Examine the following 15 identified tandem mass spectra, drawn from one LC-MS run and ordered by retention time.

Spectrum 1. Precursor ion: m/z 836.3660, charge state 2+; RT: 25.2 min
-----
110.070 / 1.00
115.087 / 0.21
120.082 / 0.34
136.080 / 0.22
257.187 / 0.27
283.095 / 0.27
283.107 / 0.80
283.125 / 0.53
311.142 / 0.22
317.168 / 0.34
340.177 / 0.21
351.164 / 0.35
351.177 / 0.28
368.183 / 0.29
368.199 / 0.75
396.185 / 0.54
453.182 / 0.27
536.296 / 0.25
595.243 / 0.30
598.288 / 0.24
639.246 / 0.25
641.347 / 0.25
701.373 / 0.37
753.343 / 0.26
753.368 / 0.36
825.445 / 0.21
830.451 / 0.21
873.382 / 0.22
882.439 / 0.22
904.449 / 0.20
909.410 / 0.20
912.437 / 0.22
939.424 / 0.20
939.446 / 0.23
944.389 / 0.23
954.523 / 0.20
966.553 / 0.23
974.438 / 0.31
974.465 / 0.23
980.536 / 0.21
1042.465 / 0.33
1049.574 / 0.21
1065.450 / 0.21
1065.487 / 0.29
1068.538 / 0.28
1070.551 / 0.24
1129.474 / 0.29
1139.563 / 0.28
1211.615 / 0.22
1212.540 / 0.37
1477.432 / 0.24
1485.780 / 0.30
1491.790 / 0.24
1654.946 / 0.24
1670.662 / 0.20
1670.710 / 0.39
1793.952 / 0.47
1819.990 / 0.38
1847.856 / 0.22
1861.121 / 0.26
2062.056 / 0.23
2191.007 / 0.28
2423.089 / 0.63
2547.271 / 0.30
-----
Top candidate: [Gln->pyro-Glu]-QGNIFSCSVM[Oxidation]HEALH (confidence 0.90)
Calculated monoisotopic mass: 1670.7181 Da | Precursor error: -0.4 ppm | Explained intensity: 25% | Protein match: Immunoglobulin heavy constant gamma 3 (IGHG3, P01860) | Residues the ladder does not order: Q1-N3, S8-V9, M10-H15
Peaks accounted for:
110.07 → immonium H
120.08 → immonium F
283.11 → b3
368.20 → a4
396.19 → b4
753.34 → y6
939.45 → y8
1042.47 → y9
1065.49 → y10-CH4SO
1129.47 → y10

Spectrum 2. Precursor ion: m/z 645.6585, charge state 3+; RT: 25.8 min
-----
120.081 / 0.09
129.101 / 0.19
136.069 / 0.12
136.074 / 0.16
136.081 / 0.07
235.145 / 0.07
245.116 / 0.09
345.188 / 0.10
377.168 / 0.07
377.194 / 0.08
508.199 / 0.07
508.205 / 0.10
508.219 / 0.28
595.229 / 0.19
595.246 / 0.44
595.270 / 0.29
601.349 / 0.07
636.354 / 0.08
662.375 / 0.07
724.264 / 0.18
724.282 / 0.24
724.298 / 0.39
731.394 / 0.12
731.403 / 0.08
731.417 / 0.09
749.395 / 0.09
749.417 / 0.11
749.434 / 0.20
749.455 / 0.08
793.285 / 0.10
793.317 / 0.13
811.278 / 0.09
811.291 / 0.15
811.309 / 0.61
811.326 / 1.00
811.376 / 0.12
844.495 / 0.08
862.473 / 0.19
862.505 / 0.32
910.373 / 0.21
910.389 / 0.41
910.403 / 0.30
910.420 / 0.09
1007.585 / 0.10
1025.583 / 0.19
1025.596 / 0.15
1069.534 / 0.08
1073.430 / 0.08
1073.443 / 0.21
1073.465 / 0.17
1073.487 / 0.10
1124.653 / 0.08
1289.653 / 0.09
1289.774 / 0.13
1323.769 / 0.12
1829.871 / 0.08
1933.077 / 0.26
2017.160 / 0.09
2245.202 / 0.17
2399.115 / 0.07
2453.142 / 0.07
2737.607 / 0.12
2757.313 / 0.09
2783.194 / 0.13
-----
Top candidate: FKSSVISIYVSESMDRS (confidence 0.99)
Calculated monoisotopic mass: 1933.9455 Da | Precursor error: +4.2 ppm | Explained intensity: 39% | Protein match: Desmoglein-2 (DSG2, Q14126) | Residues the ladder does not order: F1-I6, M14-S17
Peaks accounted for:
120.08 → immonium F
136.07 → immonium Y
345.19 → b3-H2O
508.22 → y4
595.25 → y5
662.38 → b6
724.30 → y6
731.40 → b7-H2O
749.42 → b7
793.32 → y7-H2O
811.33 → y7
844.50 → b8-H2O
862.51 → b8
910.39 → y8
1025.58 → b9
1073.47 → y9
1124.65 → b10

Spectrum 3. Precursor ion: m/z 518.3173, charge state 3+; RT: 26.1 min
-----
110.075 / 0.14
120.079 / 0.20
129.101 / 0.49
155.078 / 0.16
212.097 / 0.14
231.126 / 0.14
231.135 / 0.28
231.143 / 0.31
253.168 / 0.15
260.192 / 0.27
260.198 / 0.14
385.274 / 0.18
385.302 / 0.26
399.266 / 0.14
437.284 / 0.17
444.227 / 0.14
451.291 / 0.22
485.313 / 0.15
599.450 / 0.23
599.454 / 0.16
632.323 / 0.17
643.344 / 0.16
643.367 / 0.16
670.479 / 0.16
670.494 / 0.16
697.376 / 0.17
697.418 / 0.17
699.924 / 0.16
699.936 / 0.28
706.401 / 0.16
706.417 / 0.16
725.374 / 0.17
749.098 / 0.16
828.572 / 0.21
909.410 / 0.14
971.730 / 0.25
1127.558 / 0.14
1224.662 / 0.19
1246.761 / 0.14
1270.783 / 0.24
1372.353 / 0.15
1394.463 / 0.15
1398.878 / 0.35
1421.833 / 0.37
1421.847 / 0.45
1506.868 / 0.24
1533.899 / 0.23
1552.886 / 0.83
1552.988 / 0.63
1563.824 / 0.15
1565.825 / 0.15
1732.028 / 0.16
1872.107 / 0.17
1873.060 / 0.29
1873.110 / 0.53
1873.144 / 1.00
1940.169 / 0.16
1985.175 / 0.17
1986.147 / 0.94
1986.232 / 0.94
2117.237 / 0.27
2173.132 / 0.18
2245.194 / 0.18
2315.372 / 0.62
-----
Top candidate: GPGAAKSGVGTALLLKL (confidence 0.90)
Calculated monoisotopic mass: 1551.9348 Da | Precursor error: -3.1 ppm | Explained intensity: 10% | Protein match: Transferrin receptor protein 1 (TFRC, P02786) | Residues the ladder does not order: G1-P2, G3-T11
Peaks accounted for:
260.20 → y2
599.45 → y5
670.48 → y6
699.94 → y15^2
1398.88 → y15
1421.85 → b16

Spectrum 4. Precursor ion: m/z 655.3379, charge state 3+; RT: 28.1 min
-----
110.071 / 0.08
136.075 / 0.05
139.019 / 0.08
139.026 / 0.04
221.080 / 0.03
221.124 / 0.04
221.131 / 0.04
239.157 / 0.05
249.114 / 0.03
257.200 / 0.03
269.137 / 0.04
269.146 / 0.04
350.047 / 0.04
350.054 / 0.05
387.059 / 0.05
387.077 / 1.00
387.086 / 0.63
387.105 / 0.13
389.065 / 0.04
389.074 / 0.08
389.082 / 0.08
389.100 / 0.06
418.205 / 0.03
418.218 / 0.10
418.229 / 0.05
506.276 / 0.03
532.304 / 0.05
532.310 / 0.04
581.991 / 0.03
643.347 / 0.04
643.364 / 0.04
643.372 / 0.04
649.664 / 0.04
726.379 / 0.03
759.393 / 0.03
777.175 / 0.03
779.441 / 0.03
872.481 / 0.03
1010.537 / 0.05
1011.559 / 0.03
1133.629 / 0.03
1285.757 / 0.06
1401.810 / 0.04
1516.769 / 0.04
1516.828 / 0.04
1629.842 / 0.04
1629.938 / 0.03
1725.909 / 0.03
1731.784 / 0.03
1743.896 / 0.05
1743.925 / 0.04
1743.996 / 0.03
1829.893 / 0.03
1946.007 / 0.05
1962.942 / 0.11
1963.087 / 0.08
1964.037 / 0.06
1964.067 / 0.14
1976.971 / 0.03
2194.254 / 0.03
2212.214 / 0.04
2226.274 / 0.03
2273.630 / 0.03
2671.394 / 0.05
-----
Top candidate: RFNPKTFFILHDINSD (confidence 0.90)
Calculated monoisotopic mass: 1962.9952 Da | Precursor error: -1.7 ppm | Explained intensity: 10% | Protein match: Nucleobindin-1 (NUCB1, Q02818) | Residues the ladder does not order: R1-N3, P4-K5, T6-D12, I13-N14, S15-D16
Peaks accounted for:
110.07 → immonium H
221.08 → y2
418.22 → b3
643.36 → b5
649.66 → precursor-NH3^3
872.48 → b14^2
1133.63 → b9-H2O
1516.83 → b12
1725.91 → b14-H2O
1743.93 → b14

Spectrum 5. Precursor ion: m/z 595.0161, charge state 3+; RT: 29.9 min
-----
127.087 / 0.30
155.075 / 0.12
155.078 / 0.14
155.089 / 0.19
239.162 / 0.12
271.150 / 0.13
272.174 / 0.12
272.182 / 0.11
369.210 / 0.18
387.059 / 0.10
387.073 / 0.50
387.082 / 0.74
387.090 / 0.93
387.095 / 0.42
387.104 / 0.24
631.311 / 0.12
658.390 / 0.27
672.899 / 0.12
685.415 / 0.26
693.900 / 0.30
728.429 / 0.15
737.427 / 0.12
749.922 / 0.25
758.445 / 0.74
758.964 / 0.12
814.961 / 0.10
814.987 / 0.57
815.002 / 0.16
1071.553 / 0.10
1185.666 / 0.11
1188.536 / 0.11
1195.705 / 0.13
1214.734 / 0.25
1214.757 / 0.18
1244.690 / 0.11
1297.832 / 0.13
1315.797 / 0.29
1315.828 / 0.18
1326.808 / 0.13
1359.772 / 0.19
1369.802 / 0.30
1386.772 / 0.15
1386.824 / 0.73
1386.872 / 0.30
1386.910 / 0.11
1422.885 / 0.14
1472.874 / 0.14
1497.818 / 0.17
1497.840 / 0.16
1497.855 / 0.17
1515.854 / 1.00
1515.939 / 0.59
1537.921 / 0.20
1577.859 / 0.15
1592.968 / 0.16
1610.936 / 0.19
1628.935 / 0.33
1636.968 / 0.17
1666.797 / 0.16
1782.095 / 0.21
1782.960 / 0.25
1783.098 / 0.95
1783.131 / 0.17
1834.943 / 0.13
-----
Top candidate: GPIEATSFILRAVRPR (confidence 0.90)
Calculated monoisotopic mass: 1782.0264 Da | Precursor error: +0.0 ppm | Explained intensity: 35% | Protein match: Interleukin-27 subunit beta (EBI3, Q14213) | Residues the ladder does not order: G1-P2, S7-R11, A12-R14, P15-R16
Peaks accounted for:
127.09 → a2
272.17 → y2
658.39 → y11^2
685.42 → y12-NH3^2
749.92 → y13-NH3^2
758.45 → y13^2
814.99 → y14^2
1185.67 → b11
1214.76 → y10
1315.80 → y11
1369.80 → y12-NH3
1386.82 → y12
1497.86 → y13-H2O
1515.85 → y13
1610.94 → y14-H2O
1628.94 → y14

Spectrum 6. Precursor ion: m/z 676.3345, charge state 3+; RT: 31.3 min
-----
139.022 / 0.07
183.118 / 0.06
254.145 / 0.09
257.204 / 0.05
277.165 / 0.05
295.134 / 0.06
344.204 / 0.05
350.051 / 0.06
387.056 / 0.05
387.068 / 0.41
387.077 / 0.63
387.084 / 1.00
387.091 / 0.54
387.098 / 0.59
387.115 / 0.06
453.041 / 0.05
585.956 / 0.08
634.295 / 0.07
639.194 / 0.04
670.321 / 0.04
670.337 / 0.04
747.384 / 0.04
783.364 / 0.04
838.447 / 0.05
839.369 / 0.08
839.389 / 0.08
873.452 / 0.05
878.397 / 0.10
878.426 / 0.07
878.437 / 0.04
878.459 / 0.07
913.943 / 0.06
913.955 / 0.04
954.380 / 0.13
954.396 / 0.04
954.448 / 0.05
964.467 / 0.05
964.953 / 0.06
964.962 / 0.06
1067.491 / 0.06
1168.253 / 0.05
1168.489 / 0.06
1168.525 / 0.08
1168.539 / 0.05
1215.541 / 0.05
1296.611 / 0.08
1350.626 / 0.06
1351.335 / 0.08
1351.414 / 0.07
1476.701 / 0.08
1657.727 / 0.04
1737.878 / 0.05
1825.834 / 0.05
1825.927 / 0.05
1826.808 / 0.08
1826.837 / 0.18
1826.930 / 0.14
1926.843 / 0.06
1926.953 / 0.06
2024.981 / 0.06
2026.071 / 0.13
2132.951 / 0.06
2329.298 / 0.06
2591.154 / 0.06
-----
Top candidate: VTAPNTFKTLDSWRDEF (confidence 0.90)
Calculated monoisotopic mass: 2025.9796 Da | Precursor error: +1.0 ppm | Explained intensity: 14% | Protein match: Ras-related protein Rab-7a (RAB7A, P51149) | Residues the ladder does not order: P4-F7, S12-D15, E16-F17
Peaks accounted for:
254.15 → b3-H2O
295.13 → y2
670.34 → precursor-H2O^3
839.37 → y6
878.43 → y14^2
913.94 → y15^2
954.40 → y7
964.47 → y16^2
964.96 → y16^2 iso1
1067.49 → y8
1168.53 → y9
1296.61 → y10
1826.84 → y15

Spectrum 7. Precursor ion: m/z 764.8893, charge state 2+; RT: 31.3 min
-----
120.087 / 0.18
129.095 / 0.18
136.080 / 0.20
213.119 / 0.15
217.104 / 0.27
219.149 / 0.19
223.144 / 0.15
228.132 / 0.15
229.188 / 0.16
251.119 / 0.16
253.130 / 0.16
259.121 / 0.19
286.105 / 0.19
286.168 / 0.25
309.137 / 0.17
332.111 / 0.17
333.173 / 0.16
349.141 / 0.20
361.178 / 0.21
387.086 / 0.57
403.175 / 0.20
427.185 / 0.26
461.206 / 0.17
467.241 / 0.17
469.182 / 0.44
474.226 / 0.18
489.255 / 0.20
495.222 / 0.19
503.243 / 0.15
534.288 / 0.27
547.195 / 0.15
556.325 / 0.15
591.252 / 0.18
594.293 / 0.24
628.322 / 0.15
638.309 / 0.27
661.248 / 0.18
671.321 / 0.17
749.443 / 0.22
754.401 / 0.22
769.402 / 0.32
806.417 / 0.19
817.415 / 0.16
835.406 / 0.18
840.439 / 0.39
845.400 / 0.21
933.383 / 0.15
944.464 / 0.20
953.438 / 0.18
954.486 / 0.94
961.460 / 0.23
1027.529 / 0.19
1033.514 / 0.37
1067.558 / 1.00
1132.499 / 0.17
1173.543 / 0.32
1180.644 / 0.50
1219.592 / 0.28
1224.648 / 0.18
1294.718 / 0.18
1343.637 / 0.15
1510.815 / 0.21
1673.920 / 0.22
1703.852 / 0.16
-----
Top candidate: NFVASHIANILNSE (confidence 0.90)
Calculated monoisotopic mass: 1527.7682 Da | Precursor error: -2.7 ppm | Explained intensity: 26% | Protein match: Apolipoprotein B-100 (APOB, P04114) | Residues the ladder does not order: N1-I7, N12-E14
Peaks accounted for:
332.11 → y3-NH3
349.14 → y3
534.29 → b10^2
638.31 → b6-H2O
769.40 → b7
840.44 → b8
954.49 → b9
1067.56 → b10
1180.64 → b11

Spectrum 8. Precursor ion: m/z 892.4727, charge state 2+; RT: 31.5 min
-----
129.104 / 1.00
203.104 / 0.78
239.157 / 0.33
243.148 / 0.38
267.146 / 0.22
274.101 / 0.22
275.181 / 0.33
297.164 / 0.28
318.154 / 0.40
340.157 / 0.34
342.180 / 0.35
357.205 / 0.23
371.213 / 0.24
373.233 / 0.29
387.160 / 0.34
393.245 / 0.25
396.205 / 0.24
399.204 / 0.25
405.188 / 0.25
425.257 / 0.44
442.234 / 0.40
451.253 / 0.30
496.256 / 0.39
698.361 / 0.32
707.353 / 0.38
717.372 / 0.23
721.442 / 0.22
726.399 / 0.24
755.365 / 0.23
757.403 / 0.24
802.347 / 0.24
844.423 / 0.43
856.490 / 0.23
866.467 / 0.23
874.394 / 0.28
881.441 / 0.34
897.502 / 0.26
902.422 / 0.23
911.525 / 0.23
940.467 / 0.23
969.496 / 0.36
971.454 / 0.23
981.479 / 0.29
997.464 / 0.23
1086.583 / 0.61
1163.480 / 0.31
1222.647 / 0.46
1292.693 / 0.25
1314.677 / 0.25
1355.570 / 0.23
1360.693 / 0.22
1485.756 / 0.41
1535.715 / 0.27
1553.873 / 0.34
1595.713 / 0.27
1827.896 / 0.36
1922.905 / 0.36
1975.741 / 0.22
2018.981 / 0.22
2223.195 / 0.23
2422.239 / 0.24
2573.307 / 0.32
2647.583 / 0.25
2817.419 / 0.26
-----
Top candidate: KNQVSLTCLVKGFYPS (confidence 0.90)
Calculated monoisotopic mass: 1782.9338 Da | Precursor error: -1.7 ppm | Explained intensity: 13% | Residues the ladder does not order: K1-N2, S5-V10, K11-Y14, P15-S16
Peaks accounted for:
203.10 → y2
243.15 → b2
371.21 → b3
698.36 → y6
1086.58 → b10
1314.68 → y12

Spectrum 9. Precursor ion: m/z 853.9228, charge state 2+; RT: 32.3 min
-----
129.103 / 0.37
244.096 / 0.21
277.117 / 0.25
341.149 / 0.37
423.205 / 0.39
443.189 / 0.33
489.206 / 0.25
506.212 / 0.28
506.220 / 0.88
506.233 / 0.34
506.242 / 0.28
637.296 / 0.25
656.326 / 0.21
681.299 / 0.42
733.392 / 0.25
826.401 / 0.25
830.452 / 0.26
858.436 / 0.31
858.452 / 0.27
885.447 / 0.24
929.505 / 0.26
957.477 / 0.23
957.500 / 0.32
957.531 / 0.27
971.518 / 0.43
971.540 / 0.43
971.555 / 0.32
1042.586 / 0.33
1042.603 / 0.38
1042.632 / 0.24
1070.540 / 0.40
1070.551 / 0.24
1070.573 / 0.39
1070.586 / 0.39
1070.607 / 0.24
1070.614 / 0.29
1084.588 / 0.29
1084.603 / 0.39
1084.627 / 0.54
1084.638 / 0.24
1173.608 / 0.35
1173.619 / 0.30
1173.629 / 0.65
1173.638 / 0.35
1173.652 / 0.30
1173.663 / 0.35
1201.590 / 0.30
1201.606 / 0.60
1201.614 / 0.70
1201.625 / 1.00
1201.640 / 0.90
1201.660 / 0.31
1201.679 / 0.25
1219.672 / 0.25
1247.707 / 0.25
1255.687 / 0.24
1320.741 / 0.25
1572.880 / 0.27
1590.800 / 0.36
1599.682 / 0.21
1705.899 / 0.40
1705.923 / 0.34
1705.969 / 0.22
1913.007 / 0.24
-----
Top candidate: SDRTPVSTIIMPNEF (confidence 0.90)
Calculated monoisotopic mass: 1705.8345 Da | Precursor error: -2.0 ppm | Explained intensity: 21% | Protein match: Lymphocyte antigen 75 (LY75, O60449) | Residues the ladder does not order: S1-I9, P12-F15
Peaks accounted for:
277.12 → y2-H2O
443.19 → b4-NH3
506.22 → y4
826.40 → b8-H2O
929.51 → a9
957.50 → b9
1042.59 → a10
1070.59 → b10
1173.63 → a11
1201.63 → b11

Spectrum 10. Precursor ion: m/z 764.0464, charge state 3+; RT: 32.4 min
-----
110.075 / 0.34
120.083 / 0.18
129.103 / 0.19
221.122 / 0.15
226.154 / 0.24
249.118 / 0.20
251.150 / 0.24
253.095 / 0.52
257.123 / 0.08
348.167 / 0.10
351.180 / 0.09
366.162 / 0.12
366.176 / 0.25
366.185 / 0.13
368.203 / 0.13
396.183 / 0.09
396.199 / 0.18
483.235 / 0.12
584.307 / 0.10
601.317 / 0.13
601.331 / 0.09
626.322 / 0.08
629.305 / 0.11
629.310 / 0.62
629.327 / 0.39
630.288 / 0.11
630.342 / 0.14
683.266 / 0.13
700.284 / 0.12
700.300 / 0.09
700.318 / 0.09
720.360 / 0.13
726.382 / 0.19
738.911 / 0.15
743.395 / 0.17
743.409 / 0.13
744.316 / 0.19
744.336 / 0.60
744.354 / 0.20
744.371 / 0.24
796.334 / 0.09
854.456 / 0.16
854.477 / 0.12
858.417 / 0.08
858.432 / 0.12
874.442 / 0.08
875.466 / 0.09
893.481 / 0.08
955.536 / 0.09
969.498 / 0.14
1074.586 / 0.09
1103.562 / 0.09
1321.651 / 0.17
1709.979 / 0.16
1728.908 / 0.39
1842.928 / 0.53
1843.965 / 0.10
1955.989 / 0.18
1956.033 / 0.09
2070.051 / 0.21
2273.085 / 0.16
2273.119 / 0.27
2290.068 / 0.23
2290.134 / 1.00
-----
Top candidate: DPNRFNPKTFFILHDINSD (confidence 0.90)
Calculated monoisotopic mass: 2289.1178 Da | Precursor error: -0.2 ppm | Explained intensity: 31% | Protein match: Nucleobindin-1 (NUCB1, Q02818) | Residues the ladder does not order: D1-R4, P7-K8, T9-L13, H14-D15, S18-D19
Peaks accounted for:
120.08 → immonium F
366.18 → internal LHD
368.20 → internal PNR
483.24 → b4
630.29 → b5
683.27 → y6-NH3
700.28 → y6
744.34 → b6
796.33 → y7-NH3
969.50 → b8
1321.65 → y11
1842.93 → b15
1956.03 → b16
2070.05 → b17
2290.13 → precursor

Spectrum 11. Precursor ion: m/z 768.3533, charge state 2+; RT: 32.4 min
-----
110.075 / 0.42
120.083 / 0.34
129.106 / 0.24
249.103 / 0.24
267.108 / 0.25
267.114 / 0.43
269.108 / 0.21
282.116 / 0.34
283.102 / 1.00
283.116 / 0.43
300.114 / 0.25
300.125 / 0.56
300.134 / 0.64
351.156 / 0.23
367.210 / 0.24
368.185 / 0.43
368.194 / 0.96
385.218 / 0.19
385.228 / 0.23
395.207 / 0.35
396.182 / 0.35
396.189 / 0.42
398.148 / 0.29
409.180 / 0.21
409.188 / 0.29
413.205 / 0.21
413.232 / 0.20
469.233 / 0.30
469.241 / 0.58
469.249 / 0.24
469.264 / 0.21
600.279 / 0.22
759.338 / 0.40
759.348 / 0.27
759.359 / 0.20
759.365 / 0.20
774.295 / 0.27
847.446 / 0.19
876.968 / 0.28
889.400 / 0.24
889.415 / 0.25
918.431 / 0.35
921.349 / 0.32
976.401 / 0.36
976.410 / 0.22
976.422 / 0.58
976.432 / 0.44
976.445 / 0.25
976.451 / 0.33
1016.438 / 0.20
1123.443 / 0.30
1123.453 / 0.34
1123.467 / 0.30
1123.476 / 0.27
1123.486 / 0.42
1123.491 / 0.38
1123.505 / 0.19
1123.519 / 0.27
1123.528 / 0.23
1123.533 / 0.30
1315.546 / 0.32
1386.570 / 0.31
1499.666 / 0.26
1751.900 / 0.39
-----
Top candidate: QGNIFSCSVMHEAL (confidence 0.90)
Calculated monoisotopic mass: 1534.6908 Da | Precursor error: +0.8 ppm | Explained intensity: 28% | Protein match: Immunoglobulin heavy constant gamma 3 (IGHG3, P01860) | Residues the ladder does not order: Q1-N3, C7-V9, H11-L14
Peaks accounted for:
120.08 → immonium F
282.12 → b3-H2O
283.10 → b3-NH3
300.13 → b3
395.21 → b4-H2O
396.19 → b4-NH3
398.15 → internal MHE
469.24 → y4
600.28 → y5
759.35 → precursor-H2O^2
889.40 → y8
976.42 → y9
1123.49 → y10
1315.55 → b12-H2O

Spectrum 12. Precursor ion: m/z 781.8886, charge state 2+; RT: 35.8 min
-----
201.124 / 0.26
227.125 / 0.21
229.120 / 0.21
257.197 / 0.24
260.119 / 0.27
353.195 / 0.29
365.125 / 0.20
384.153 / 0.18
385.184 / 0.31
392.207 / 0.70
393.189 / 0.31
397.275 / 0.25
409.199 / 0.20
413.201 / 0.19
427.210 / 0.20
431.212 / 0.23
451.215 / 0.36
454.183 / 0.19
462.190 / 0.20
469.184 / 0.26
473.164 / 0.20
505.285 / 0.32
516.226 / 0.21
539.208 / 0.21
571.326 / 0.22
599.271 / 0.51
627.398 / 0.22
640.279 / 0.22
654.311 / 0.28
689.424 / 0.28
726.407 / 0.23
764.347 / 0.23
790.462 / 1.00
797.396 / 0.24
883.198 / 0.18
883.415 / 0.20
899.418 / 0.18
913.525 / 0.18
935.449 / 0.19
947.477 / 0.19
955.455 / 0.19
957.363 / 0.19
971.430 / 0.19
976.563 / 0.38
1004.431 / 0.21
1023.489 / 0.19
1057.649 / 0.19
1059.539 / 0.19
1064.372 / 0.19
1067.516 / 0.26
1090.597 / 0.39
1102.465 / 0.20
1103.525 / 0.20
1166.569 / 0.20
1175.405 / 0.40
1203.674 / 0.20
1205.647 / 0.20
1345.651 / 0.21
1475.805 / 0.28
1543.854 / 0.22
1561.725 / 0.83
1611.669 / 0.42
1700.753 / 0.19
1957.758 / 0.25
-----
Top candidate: EDLDNWTALISASK (confidence 0.90)
Calculated monoisotopic mass: 1561.7624 Da | Precursor error: +0.2 ppm | Explained intensity: 17% | Protein match: Kinase D-interacting substrate of 220 kDa (KIDINS220, Q9ULH0) | Residues the ladder does not order: E1-L3, A8-I10, S11-K14
Peaks accounted for:
392.21 → y4
689.42 → y7
790.46 → y8
976.56 → y9
1090.60 → y10
1205.65 → y11

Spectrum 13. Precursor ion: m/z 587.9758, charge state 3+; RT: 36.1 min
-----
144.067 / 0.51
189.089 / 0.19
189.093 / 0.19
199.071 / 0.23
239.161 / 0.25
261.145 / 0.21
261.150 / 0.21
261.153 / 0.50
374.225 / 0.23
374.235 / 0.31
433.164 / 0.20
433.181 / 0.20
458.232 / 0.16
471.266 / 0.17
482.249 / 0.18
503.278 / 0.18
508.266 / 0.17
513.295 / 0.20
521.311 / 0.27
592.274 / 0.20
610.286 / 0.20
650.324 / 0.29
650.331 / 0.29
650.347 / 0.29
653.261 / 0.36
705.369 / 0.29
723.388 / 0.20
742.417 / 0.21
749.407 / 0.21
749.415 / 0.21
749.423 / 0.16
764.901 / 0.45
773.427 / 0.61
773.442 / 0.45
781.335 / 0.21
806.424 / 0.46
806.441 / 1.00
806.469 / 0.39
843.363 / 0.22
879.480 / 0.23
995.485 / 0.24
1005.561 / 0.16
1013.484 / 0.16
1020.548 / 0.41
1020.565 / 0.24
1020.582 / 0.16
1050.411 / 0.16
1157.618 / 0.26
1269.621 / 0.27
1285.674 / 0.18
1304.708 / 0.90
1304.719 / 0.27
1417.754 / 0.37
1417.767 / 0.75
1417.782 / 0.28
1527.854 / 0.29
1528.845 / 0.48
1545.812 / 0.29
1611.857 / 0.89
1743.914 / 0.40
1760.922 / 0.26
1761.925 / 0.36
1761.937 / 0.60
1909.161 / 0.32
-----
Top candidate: DTQLFHTIGVEFLNK (confidence 0.99)
Calculated monoisotopic mass: 1760.9097 Da | Precursor error: -2.4 ppm | Explained intensity: 37% | Protein match: Ras-related protein Rab-9A (RAB9A, P51151) | Residues the ladder does not order: D1-T2, T7-I8, N14-K15
Peaks accounted for:
189.09 → a2
199.07 → b2-H2O
261.15 → y2
374.24 → y3
458.23 → b4
521.31 → y4
650.35 → y5
749.42 → y6
764.90 → y13-NH3^2
773.43 → y13^2
806.44 → y7
995.49 → b9-H2O
1020.57 → y9
1157.62 → y10
1304.71 → y11
1417.78 → y12
1527.85 → y13-H2O
1528.85 → y13-NH3
1545.81 → y13
1761.93 → precursor

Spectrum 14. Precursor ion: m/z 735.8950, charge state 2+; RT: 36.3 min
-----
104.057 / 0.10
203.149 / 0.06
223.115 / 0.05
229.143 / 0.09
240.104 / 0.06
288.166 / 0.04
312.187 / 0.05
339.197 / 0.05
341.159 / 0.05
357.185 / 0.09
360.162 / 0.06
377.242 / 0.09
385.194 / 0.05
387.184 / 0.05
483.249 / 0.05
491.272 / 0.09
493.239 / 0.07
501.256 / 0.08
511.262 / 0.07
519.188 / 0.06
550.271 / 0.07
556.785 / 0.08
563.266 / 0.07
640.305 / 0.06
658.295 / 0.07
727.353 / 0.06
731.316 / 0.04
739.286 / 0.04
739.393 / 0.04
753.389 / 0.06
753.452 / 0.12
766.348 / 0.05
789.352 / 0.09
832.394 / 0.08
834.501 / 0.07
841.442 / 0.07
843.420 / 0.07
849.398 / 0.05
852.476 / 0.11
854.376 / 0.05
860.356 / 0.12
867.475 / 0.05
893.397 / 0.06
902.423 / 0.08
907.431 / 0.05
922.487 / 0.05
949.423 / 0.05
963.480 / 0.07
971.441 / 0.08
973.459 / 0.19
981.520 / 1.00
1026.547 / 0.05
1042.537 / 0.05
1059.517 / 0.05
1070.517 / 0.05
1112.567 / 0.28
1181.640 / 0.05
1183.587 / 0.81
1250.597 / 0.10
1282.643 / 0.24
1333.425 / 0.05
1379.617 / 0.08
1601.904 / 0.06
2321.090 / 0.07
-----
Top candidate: IPIPSTGSVEMAVAV (confidence 0.90)
Calculated monoisotopic mass: 1469.7800 Da | Precursor error: -3.1 ppm | Explained intensity: 39% | Protein match: Kunitz-type protease inhibitor 1 (SPINT1, O43278) | Residues the ladder does not order: I1-S5, T6-V9, A14-V15
Peaks accounted for:
852.48 → b9
963.48 → y10
981.52 → b10
1112.57 → b11
1183.59 → b12
1282.64 → b13

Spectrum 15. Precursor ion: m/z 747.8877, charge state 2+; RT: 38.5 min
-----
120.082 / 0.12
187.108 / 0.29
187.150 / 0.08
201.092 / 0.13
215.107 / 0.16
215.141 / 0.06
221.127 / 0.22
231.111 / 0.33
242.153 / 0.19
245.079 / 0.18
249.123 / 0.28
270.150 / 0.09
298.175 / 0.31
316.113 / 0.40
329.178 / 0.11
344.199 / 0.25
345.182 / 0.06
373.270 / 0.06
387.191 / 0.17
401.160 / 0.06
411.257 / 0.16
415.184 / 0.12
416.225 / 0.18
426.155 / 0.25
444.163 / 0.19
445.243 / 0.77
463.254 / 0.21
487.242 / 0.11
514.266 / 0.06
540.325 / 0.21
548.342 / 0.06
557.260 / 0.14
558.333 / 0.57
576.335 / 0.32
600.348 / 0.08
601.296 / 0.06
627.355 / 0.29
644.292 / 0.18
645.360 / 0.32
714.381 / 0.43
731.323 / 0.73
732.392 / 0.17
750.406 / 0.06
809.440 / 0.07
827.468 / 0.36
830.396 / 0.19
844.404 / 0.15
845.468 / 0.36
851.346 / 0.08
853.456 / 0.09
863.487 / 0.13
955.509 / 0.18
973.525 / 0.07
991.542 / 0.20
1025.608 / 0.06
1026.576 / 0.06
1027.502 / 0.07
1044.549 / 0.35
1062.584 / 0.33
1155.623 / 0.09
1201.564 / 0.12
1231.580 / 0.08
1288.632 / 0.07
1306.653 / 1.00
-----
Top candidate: FTLTISSLQAEDVA (confidence 0.99)
Calculated monoisotopic mass: 1493.7613 Da | Precursor error: -0.3 ppm | Explained intensity: 50% | Protein match: Immunoglobulin kappa variable 4-1 (IGKV4-1, P06312) | Residues the ladder does not order: F1-T2, L3-T4, E11-D12, V13-A14
Peaks accounted for:
120.08 → immonium F
215.14 → internal TL
221.13 → a2
231.11 → b2-H2O
245.08 → internal ED
249.12 → b2
316.11 → internal AED
344.20 → b3-H2O
415.18 → y4-H2O
445.24 → b4-H2O
463.25 → b4
548.34 → a5
558.33 → b5-H2O
576.34 → b5
645.36 → b6-H2O
732.39 → b7-H2O
750.41 → b7
845.47 → b8-H2O
863.49 → b8
973.53 → b9-H2O
991.54 → b9
1062.58 → b10
1288.63 → b12-H2O
1306.65 → b12

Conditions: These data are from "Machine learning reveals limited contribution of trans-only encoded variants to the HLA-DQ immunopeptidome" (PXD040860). Source organism: Homo sapiens. The sample: run type: fraction series; strain: IHW09052; material: HLA-homozygous B lymphoblastoid cells; medium: RPMI with 15% fetal bovine serum and sodium pyruvate; extract: HLA-DQ-bound peptides (SPVL3 antibody affinity eluate); fraction: RP-HPLC fraction 24. A protease was not used on the sample before the peptides were measured. The data come from TripleTOF 5600.